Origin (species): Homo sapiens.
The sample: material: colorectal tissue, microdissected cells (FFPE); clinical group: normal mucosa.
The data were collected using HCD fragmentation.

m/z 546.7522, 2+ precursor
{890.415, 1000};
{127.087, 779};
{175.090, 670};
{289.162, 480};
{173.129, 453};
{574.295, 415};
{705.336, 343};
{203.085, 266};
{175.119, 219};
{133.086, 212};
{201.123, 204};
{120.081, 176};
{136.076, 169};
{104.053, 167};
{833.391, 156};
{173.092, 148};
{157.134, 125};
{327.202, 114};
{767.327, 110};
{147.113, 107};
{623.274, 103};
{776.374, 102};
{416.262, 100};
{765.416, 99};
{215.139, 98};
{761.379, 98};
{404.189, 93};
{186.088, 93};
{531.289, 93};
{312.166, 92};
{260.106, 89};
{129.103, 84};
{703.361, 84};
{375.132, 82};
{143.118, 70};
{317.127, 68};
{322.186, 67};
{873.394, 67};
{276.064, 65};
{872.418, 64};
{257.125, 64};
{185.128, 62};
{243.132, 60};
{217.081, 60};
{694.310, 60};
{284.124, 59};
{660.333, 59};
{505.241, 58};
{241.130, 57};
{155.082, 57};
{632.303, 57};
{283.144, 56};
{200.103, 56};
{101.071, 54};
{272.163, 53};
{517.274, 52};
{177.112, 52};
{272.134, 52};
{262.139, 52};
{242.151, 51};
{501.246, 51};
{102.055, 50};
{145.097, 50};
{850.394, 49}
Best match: AMGGAMGIN[+0.9840]NR, probability 98%
Modifications: deamidation on N9
Chemical formula: C42H73N15O15S2
Monoisotopic mass: 1091.4852 Da
Error: +4.3 ppm
Explained intensity: 46%
Cleavages seen: 9 of 10
Protein match: Non-POU domain-containing octamer-binding protein (NONO, Q15233)
Protein positions: 388-398
Measured neutral mass: 1091.490 Da
Fragment assignments:
175.119 → y1
289.162 → y2
404.189 → y3
517.274 → y4
574.295 → y5
705.336 → y6
776.374 → y7
833.391 → y8
890.415 → y9
203.085 → b2
260.106 → b3
317.127 → b4
272.134 → y2-17
873.394 → y9-17
175.090 → a2
186.088 → internal-GGA
104.053 → immonium M